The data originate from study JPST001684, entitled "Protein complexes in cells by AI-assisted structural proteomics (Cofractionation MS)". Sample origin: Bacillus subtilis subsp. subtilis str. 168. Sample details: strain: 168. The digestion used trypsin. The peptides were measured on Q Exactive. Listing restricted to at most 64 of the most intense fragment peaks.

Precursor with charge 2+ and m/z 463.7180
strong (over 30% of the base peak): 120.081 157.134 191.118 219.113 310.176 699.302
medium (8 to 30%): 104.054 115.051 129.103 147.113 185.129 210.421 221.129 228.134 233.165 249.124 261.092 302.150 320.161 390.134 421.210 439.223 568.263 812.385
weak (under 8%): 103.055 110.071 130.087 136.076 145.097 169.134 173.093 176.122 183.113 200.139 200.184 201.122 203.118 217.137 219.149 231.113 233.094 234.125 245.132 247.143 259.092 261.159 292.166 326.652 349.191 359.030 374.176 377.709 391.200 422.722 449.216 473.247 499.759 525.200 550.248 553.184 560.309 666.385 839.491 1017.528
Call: NIMEEYK
Estimated probability: 45%
Other candidates: NIMEYEK (prob. 30%); something unlisted (prob. 25%)
Measured neutral mass: 925.421 Da
Labelled peaks, assuming the first:
147.113	y(1)
310.176	y(2)
439.223	y(3)
568.263	y(4)
699.302	y(5)
812.385	y(6)
228.134	b(2)
129.103	y(1)-H2O
130.087	y(1)-NH3
292.166	y(2)-H2O
421.210	y(3)-H2O
550.248	y(4)-H2O
200.139	a(2)
374.176	int. IME
390.134	int. MEE
104.054	imm(M)
136.076	imm(Y)